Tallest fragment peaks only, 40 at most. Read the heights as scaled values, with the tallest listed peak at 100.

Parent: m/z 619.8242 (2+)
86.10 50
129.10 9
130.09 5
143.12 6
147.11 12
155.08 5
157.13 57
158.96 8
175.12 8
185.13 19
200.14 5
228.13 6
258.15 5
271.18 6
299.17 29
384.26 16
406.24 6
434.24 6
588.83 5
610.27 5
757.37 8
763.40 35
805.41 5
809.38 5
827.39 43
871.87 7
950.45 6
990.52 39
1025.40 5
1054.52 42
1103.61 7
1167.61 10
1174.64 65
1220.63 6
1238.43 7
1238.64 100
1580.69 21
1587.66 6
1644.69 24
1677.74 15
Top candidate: ALGGIPLTAM(+15.99)EK with a sodium ion in place of a proton (+21.982 Da); the site is not settled
Match confidence: long shot
Next best: n/a
Peak annotations:
ion	m/z
y1 +K	147.11
y7	827.39
y10 +GGI	1054.52
y11 +L	1167.61
b2 +AL	185.13
b4 +GG	299.17
y1-H2O	129.10
y1-NH3	130.09
y7-CH4SO	763.40
y7-H2O	809.38
y10-CH4SO	990.52
y11-CH4SO	1103.61
a2	157.13
a4	271.18
p	1238.64
LGG internal	228.13
L/I immonium	86.10

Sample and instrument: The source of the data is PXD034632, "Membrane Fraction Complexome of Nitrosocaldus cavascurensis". Origin (species): Candidatus Nitrosocaldus cavascurensis. Sample details: material: cell membrane fraction; medium: freshwater medium with 1 mM ammonium chloride and 1 mM pyruvate; setting: bioreactor batch culture at 68 °C, pH 7.0; extract: n-dodecyl-beta-D-maltoside solubilized membrane proteins, blue-native PAGE gel bands. Enzyme: trypsin. Acquisition instrument: Q Exactive HF. These are deconvoluted peaks, so an ion of higher charge, the precursor included, can appear at its 1+ m/z.